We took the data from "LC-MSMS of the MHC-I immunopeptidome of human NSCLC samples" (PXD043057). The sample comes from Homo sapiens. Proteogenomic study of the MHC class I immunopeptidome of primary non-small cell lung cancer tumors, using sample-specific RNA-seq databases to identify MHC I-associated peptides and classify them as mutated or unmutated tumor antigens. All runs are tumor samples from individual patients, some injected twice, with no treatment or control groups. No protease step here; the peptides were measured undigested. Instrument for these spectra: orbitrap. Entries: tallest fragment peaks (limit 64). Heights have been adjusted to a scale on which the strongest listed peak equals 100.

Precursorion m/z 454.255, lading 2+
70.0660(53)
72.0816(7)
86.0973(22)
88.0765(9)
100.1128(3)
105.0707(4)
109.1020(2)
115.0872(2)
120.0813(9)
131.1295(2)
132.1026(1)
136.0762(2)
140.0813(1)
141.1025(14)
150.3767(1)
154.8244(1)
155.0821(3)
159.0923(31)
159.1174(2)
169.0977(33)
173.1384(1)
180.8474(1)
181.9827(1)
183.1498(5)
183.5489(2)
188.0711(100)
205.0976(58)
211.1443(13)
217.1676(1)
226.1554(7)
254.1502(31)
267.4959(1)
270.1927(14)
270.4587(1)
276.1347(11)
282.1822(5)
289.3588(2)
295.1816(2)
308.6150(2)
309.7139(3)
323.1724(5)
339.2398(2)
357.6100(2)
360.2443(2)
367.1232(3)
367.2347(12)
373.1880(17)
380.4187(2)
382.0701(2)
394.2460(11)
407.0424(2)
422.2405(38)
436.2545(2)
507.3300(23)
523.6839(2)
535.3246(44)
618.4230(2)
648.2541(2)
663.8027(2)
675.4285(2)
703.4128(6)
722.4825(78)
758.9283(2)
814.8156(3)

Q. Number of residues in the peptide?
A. Number of residues: 9.

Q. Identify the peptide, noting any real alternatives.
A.
  LPAPGVPAW (99%)

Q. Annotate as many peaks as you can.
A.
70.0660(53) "imm P"
72.0816(7) "imm V"
86.0973(22) "imm L/I"
88.0765(9) "none"
100.1128(3) "none"
105.0707(4) "none"
109.1020(2) "none"
115.0872(2) "none"
120.0813(9) "none"
131.1295(2) "none"
132.1026(1) "none"
136.0762(2) "none"
140.0813(1) "none"
141.1025(14) "none"
150.3767(1) "none"
154.8244(1) "none"
155.0821(3) "none"
159.0923(31) "imm W"
159.1174(2) "none"
169.0977(33) "none"
173.1384(1) "none"
180.8474(1) "none"
181.9827(1) "none"
183.1498(5) "a2"
183.5489(2) "none"
188.0711(100) "none"
205.0976(58) "y1"
211.1443(13) "b2"
217.1676(1) "none"
226.1554(7) "none"
254.1502(31) "int. PGV"
267.4959(1) "none"
270.1927(14) "none"
270.4587(1) "none"
276.1347(11) "y2"
282.1822(5) "b3"
289.3588(2) "none"
295.1816(2) "none"
308.6150(2) "none"
309.7139(3) "none"
323.1724(5) "int. PAPG"
339.2398(2) "none"
357.6100(2) "none"
360.2443(2) "none"
367.1232(3) "none"
367.2347(12) "none"
373.1880(17) "y3"
380.4187(2) "none"
382.0701(2) "none"
394.2460(11) "none"
407.0424(2) "none"
422.2405(38) "int. PAPGV"
436.2545(2) "b5"
507.3300(23) "a6"
523.6839(2) "none"
535.3246(44) "b6"
618.4230(2) "none"
648.2541(2) "none"
663.8027(2) "none"
675.4285(2) "none"
703.4128(6) "b8"
722.4825(78) "none"
758.9283(2) "none"
814.8156(3) "none"